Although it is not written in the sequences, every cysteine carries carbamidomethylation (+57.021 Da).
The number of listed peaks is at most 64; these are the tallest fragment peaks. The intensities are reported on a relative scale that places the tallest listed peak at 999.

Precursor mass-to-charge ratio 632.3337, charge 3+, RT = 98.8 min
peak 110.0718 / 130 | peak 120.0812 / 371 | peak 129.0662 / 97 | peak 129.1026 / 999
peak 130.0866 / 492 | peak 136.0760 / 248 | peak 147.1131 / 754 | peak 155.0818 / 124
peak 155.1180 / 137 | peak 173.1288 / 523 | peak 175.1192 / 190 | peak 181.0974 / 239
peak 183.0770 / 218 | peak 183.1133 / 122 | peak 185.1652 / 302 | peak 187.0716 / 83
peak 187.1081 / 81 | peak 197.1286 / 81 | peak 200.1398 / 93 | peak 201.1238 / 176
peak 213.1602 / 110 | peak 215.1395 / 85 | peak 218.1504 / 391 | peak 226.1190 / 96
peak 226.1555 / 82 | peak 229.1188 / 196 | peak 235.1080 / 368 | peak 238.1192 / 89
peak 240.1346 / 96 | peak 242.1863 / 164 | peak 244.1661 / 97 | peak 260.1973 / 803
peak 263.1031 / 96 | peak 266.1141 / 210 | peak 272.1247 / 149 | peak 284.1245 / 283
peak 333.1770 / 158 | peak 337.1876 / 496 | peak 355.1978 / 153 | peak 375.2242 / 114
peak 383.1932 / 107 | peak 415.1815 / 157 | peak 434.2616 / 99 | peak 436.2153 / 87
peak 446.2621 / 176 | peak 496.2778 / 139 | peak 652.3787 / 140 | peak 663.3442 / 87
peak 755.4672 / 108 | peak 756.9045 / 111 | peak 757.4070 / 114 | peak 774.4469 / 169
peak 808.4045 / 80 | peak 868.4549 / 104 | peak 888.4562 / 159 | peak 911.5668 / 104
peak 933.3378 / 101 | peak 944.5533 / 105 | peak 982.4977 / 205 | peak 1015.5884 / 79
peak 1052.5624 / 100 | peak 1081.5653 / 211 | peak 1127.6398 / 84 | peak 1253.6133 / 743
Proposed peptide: (pyro)-QATVGDVNTDRPGLLDLK
Probability correct: 0.99
Calculated mass: 1893.9796 Da
Matched intensity: 39%
Backbone bonds with an ion: 9 of 17
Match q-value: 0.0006
Taxon: Mus musculus
Peak assignments:
129.1026 y1-18
130.0866 y1-17
147.1131 y1
155.0818 a2
183.0770 b2
242.1863 y2-18
260.1973 y2
266.1141 b3-18
272.1247 int VGD
284.1245 b3
355.1978 a4
375.2242 y3
383.1932 b4
496.2778 int PGLLD
755.4672 y7
756.9045 y14^2
757.4070 y14^2 13C
911.5668 y8
1127.6398 y10

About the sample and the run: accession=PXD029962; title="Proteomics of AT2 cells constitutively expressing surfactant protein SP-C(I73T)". This one is from Mus musculus. Sample details: strain: C57BL/6J; material: isolated lung alveolar type 2 cells; genotype: Sftpc I73T knock-in (I73T/CreERT). Proteins were subjected to digestion with trypsin. Instrument = Q Exactive HF; fragmentation = HCD.